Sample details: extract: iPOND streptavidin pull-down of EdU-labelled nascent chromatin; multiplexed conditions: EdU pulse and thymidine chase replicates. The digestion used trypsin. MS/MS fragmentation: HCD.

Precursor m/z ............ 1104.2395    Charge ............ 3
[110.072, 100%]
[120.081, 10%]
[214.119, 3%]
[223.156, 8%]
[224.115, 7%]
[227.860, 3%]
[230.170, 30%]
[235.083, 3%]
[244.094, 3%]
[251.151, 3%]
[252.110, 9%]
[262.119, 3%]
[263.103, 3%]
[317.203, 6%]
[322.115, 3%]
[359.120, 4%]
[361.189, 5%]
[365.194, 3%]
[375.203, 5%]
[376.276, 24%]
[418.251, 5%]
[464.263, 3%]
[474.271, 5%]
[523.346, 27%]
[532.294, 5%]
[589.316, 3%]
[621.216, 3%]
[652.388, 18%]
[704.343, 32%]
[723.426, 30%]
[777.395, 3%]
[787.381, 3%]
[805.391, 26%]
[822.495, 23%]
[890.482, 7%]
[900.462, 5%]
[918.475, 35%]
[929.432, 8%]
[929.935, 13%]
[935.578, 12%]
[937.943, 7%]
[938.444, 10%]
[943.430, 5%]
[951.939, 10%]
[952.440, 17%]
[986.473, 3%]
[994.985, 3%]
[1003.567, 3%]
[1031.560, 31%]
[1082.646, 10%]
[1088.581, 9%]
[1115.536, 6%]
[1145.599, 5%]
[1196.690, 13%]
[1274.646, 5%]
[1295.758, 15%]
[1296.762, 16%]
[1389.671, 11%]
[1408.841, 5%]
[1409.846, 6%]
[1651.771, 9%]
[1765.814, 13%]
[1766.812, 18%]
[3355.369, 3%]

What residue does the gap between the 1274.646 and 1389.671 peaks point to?
It works out to 115.025, which fits aspartate (D) (residue mass 115.027).

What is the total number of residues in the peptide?
It has 26 residues.

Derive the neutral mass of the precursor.
The neutral mass is 3309.697 Da, from (m/z − 1.00728) × 3.

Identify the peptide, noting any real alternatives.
{"[+229.1629]-STNGDTLLGGEDFDNHIVNFLVAEFK[+229.1629]": "99%"}

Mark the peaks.
imm. H 110.07; imm. F 120.08; internal-VN 214.12; internal-HI-CO 223.16; internal-NH-CO 224.12; tag ion 230.17; internal-GGE 244.09; internal-HI 251.15; internal-NH 252.11; internal-NF 262.12; internal-DF 263.10; b_1 317.20; internal-GGED 359.12; internal-VNF 361.19; internal-NHI 365.19; internal-NFL 375.20; y_1 376.28; b_2 418.25; internal-NHIV 464.26; internal-IVNF 474.27; y_2 523.35; b_3 532.29; b_4 589.32; y_3 652.39; b_5 704.34; y_4 723.43; a_6 777.40; b_6-H2O 787.38; b_6 805.39; y_5 822.50; a_7 890.48; b_7-H2O 900.46; b_7 918.48; y_6 935.58; b_16-NH3++ 943.43; b_16++ 951.94; b_16++ M+1 952.44; a_8 1003.57; b_8 1031.56; y_7 1082.65; b_9 1088.58; b_10 1145.60; y_8 1196.69; b_11 1274.65; y_9 1295.76; y_9 M+1 1296.76; b_12 1389.67; y_10 1408.84; y_10 M+1 1409.85; b_14 1651.77; b_15 1765.81; b_15 M+1 1766.81

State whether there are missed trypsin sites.
None were missed.